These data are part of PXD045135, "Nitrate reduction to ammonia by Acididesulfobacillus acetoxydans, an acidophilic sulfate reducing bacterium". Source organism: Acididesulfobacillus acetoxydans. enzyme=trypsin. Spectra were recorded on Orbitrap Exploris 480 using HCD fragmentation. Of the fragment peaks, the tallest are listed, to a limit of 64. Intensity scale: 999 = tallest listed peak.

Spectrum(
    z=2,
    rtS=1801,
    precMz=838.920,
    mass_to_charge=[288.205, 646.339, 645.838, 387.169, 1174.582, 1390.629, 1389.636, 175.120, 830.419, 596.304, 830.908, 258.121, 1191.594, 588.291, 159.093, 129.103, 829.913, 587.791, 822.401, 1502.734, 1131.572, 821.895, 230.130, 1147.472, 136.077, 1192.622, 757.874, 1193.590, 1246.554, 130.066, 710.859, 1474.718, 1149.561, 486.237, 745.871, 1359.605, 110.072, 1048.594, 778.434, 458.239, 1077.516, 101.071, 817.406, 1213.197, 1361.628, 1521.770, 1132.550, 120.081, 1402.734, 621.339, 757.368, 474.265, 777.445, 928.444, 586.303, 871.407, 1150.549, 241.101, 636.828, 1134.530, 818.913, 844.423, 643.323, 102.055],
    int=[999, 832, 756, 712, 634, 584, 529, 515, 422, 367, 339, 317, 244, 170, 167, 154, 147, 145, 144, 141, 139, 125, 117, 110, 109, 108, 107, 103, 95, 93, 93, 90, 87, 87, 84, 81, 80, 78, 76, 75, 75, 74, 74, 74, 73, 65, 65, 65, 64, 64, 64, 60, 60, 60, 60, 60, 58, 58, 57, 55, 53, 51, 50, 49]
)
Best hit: WAEVPMGERFGELR
ID confidence: 0.99
Not ruled out: none in contention
Mods: none
Elemental formula: C75H113N21O21S
Theoretical neutral mass: 1675.8141 Da
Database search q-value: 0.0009
Observed mass: 1675.825 Da
Cleavage: one end was not made by the enzyme
Residues whose order the peaks leave open: P5-E8, G11-E12
Peak labels:
175.120 → y1
288.205 → y2
474.265 → y4
621.339 → y5
777.445 → y6
1191.594 → y10
596.304 → y10++
645.838 → y11++
745.871 → y13++
258.121 → b2
387.169 → b3
486.237 → b4
1389.636 → b12
1077.516 → y9-NH3
1174.582 → y10-NH3
587.791 → y10-NH3++
636.828 → y11-H2O++
230.130 → a2
458.239 → a4
829.913 → precursor-H2O++
102.055 → Imm-E
120.081 → Imm-F
159.093 → Imm-W
588.291 → y10-NH3++ 13C
646.339 → y11++ 13C
1390.629 → b12 13C